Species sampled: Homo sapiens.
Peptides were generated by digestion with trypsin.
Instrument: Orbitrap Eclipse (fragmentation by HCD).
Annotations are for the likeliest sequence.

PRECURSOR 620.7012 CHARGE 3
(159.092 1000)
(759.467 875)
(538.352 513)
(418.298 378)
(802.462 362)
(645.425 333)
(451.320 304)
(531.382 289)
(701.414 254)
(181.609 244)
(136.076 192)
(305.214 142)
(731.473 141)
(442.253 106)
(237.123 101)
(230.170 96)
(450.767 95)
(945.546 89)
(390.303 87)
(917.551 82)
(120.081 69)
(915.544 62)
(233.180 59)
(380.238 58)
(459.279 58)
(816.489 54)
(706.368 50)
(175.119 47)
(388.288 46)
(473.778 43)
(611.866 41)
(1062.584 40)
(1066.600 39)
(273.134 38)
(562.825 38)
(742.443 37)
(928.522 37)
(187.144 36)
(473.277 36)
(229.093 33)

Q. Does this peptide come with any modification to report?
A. The answer is yes: a TMTpro tag on the N-terminus and a TMTpro tag on K10.

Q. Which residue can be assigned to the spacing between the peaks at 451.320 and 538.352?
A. The residue mass of serine (S) is 87.032, which matches the gap of 87.032.

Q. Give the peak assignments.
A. 451.320 = y1 +K(tmtpro), 538.352 = y2 +S, 701.414 = y3 +Y, 802.462 = y4 +T, 915.544 = y5 +L, 418.298 = b1 +(tmtpro)-L, 531.382 = b2 +L, 645.425 = b3 +N, 759.467 = b4 +N, 945.546 = b5 +W, 742.443 = b4-NH3, 928.522 = b5-NH3, 390.303 = a1, 731.473 = a4, 917.551 = a5, 229.093 = internal-NN, 136.076 = imm. Y, 159.092 = imm. W, 305.214 = tag ion

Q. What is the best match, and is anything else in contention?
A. (tmtpro)-LLNNWLTYSK(tmtpro) - confident, 99%

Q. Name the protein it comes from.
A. Serine/threonine-protein phosphatase 1 regulatory subunit 10 (PPP1R10, Q96QC0), residues 74 to 83.